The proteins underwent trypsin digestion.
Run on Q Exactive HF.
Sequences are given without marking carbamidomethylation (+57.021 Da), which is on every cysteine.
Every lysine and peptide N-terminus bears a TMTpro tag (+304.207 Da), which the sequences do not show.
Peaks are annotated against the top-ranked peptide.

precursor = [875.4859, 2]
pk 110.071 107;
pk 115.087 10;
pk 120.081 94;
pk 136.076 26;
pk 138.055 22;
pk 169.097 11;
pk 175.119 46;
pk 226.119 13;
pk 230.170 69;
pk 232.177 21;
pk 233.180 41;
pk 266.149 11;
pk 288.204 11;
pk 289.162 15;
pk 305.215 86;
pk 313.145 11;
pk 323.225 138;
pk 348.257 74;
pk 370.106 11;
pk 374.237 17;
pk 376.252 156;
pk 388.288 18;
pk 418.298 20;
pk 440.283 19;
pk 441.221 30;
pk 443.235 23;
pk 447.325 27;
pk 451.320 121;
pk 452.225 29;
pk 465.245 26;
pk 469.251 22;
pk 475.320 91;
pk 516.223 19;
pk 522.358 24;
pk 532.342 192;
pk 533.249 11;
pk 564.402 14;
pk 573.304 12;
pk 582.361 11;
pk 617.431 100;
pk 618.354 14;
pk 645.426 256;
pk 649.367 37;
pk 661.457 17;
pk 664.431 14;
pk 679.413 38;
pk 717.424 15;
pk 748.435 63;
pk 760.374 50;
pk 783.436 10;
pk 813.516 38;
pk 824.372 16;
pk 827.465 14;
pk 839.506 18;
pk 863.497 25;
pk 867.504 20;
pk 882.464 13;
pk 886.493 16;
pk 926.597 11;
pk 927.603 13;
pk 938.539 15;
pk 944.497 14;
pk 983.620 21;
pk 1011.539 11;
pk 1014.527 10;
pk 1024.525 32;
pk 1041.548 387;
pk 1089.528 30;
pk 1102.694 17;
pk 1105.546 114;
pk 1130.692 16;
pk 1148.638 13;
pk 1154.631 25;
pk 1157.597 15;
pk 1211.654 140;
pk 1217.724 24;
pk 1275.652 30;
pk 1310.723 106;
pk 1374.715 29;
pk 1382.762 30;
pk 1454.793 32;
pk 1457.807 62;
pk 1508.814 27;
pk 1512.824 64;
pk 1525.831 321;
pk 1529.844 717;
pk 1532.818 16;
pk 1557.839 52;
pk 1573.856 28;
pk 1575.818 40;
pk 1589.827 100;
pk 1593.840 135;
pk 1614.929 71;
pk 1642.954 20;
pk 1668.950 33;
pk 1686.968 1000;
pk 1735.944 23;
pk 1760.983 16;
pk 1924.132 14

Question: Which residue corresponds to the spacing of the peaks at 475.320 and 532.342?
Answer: Measured gap 57.022 versus residue mass 57.021: a match to glycine (G).

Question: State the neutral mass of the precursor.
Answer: 1748.957 Da. Working: subtract the proton mass 1.00728 from the m/z, then multiply by 2.

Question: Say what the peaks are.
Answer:
- 175.12: y1
- 289.16: y2
- 533.25: y4
- 824.37: y7
- 1105.55: y10
- 1275.65: y12
- 1374.72: y13
- 376.25: b1
- 475.32: b2
- 532.34: b3
- 645.43: b4
- 813.52: b6
- 926.60: b7
- 983.62: b8
- 1130.69: b9
- 1217.72: b10
- 469.25: y4-64
- 516.22: y4-17
- 760.37: y7-64
- 944.50: y9-64
- 1041.55: y10-64
- 1154.63: y11-64
- 1211.65: y12-64
- 1310.72: y13-64
- 1557.84: b13-18
- 348.26: a1
- 447.33: a2
- 617.43: a4
- 1102.69: a9
- 573.30: int PALGFS
- 120.08: immonium F
- 305.22: intact tag

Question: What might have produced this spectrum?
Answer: AVGIPALGFSPM(+15.99)NR [confident, 99%]

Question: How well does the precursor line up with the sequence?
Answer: The calculated value is m/z 875.4857, and the resulting error is +0.2 ppm.

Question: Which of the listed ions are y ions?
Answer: y1, y2, y4, y7, y10, y12 and y13.